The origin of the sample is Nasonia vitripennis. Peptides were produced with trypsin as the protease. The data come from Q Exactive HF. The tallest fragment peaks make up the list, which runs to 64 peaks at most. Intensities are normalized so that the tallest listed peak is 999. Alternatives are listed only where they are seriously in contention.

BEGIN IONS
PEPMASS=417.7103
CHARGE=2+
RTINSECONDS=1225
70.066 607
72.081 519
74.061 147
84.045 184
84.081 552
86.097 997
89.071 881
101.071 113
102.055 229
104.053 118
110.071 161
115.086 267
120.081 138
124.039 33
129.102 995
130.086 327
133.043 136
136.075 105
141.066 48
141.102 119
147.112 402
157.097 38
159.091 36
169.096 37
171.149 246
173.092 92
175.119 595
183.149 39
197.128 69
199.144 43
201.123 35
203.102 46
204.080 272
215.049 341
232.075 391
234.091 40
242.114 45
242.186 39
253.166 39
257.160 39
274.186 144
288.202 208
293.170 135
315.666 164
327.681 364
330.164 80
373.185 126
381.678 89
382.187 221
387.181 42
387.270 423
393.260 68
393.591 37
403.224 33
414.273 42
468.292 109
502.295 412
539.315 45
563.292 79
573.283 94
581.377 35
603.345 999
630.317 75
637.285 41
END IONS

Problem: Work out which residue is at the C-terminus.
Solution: Arginine, R.

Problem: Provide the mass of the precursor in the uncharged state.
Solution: Take the m/z, subtract 1.00728, multiply what remains by 2, and you get 833.406 Da.

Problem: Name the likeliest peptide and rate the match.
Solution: AC[+57.0215]TDIVR (prob. 99%)

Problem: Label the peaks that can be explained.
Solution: {"72.081": "imm V", "74.061": "imm T", "86.097": "imm L/I", "133.043": "imm C(cam)", "175.119": "y1", "204.080": "a2", "232.075": "b2", "257.160": "y2-NH3", "274.186": "y2", "293.170": "y5-H2O²⁺", "330.164": "internal TDI", "373.185": "y6-H2O²⁺", "382.187": "y6²⁺", "387.270": "y3", "502.295": "y4", "603.345": "y5"}